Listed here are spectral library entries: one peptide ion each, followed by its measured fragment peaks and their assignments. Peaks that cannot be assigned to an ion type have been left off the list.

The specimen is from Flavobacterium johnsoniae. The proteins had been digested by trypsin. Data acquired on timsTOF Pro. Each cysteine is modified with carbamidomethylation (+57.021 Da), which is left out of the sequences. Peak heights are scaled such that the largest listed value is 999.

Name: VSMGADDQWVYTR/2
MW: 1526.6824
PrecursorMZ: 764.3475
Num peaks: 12
276.165 172 y2
439.228 227 y3
538.292 299 y4
543.221 174 b6-H2O
561.234 137 b6
707.361 105 y5-NH3
724.386 493 y5
755.846 349 precursor-NH3++
787.295 183 b8-NH3
1210.559 137 y10
1341.589 999 y11
1428.643 255 y12
ID confidence: 99%